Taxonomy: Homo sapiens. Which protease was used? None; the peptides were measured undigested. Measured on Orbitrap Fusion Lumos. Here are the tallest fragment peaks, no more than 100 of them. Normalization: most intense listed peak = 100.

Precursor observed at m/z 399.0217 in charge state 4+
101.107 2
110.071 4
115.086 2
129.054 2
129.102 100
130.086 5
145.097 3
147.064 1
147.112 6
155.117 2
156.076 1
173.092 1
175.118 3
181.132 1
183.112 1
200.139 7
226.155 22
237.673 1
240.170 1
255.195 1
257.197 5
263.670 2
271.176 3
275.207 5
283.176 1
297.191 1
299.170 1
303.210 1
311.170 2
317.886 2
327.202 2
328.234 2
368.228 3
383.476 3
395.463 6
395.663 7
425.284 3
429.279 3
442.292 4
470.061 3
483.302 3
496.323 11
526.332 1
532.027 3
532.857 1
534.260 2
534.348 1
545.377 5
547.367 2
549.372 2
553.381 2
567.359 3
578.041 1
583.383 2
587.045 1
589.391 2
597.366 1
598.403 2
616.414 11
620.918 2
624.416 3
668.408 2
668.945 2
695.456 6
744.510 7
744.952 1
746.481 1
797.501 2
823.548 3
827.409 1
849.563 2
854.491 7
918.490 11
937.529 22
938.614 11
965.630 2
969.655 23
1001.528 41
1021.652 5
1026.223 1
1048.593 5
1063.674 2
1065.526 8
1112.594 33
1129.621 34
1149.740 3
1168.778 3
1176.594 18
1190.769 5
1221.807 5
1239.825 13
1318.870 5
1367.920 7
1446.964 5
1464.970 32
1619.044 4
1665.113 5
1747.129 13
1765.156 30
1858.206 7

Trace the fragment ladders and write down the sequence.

Precursor at m/z 399.0217 and 4+, hence neutral mass 1592.058 Da.

y series, C-terminal end first, starting from the mass of water plus a proton (19.018):
y1 147.112: +128.094 = K
y2 275.207: +128.095 = K
y(n) 545.377: +270.170 = an open gap
y(n) 616.414: +71.037 = A
y(n) 744.510: +128.096 = K
y(n) 969.655: +225.145 = a mass that would fit K + P
y(n) 1168.778: +199.123 = a mass that would fit A + K
y(n) 1239.825: +71.047 = A
y(n) 1367.920: +128.095 = K
y(n) 1464.970: +97.050 = P
Subtracting the last y ion from MH+: 128.09 = K

b ladder as read from the N-terminus, with a proton (1.007) as the base:
b2 226.155: +225.148 = a mass that would fit K + P
b4 425.284: +199.129 = a mass that would fit A + K
b5 496.323: +71.039 = A
b6 624.416: +128.093 = K
b8 849.563: +225.147 = a mass that would fit K + P
b(n) 1190.769: +341.206 = an open gap
b(n) 1318.870: +128.101 = K
b(n) 1446.964: +128.094 = K
(MH+ - H2O) less the final b ion: 128.09 = K

From b 1190.769, y 545.377 and the neutral mass: 142.07 = perhaps A + A

What the steps support is KPKAAK<gap 225.147>KA<gap 142.07>KKK; they leave the rest open.

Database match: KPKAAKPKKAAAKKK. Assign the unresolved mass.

225.147 Da is PK, whose residues add up to 225.148.
142.07 Da is AA, whose residues add up to 142.074.
The whole peptide comes to 1592.061 Da, against 1592.058 measured.

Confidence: 99%
Identified fragments:
101.11: a1
129.10: y1-18
130.09: y1-17
147.11: y1
226.16: b2
237.67: y4^2+
257.20: y2-18
271.18: internal KAA
275.21: y2
297.19: internal PKA
328.23: internal KKA
368.23: internal PKAA
425.28: b4
496.32: b5
545.38: y5
549.37: y10^2+
567.36: internal PKKAAA
616.41: y6
624.42: b6
744.51: y7
849.56: b8
969.66: y9
1168.78: y11
1190.77: b12
1239.83: y12
1318.87: b13
1367.92: y13
1446.96: b14
1464.97: y14